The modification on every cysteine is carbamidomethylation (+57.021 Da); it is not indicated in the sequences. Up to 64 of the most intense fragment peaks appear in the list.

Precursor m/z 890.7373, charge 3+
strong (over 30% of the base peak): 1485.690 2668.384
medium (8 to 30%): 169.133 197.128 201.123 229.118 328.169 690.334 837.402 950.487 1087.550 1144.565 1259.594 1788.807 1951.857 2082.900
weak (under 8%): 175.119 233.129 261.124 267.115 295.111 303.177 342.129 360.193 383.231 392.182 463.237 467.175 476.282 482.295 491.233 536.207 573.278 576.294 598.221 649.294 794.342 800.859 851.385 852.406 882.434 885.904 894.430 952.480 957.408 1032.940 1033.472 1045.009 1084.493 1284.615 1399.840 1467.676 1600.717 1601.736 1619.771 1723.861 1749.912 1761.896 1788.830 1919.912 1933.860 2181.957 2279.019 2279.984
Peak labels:
- 175.119: y1 +R
- 303.177: y2 +Q
- 576.294: y4 +CI
- 690.334: y5 +N
- 837.402: y6 +F
- 950.487: y7 +I
- 1087.550: y8 +H
- 1144.565: y9 +G
- 1259.594: y10 +N(deam)
- 1485.690: y12 +PE
- 1600.717: y13 +D
- 800.859: y13^2
- 851.385: y14^2 +T
- 1788.807: y15 +S
- 1951.857: y16 +Y
- 2082.900: y17 +M
- 2181.957: y18 +V
- 2279.019: y19 +P
- 229.118: b2 +VE
- 392.182: b3 +Y
- 1467.676: y12-18
- 885.904: y15-18^2
- 1933.860: y16-18
- 1032.940: y17-18^2
- 201.123: a2
- 169.133: int. PV-28
- 197.128: int. PV
- 233.129: int. YP-28
- 261.124: int. YP
- 267.115: int. MY-28
- 295.111: int. MY
- 328.169: int. PVM
- 342.129: int. DPE
- 360.193: int. YPV
- 467.175: int. YSTD
- 491.233: int. YPVM
- 536.207: int. PEN(deam)GH
- 649.294: int. PEN(deam)GHI
Putative IDs:
1. VEYPVMYSTDPEN(deam)GHIFNCIQR, probability 98%
Modifications: deamidation on N13; Molecular formula: C117H172N30O38S2; Monoisotopic mass: 2669.1890 Da; Share of listed intensity explained: 78%; Cleavages seen: 18 of 21; Protein match: Glutathione S-transferase 3, mitochondrial (Mgst3, G3HPP3); Measured neutral mass: 2669.190 Da; Residues whose order the peaks leave open: V1-E2, P11-E12, C19-I20

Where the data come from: Organism of origin: Cricetulus griseus. The study asks why mutant Chinese hamster ovary cells (CHO-MG) take up less polyamine and resist the polyamine synthesis inhibitor MGBG. Label-free membrane proteomics compared four biological replicates each of wild-type CHO and CHO-MG cells, alongside genome sequencing and knockdown or complementation of ATP13A3. The sample: strain: CHO cells; material: cells; extract: membrane fraction. Digestion: trypsin. Instrument for these spectra: Q Exactive HF. Fragment peaks have been charge-reduced to 1+ wherever their charge could be determined.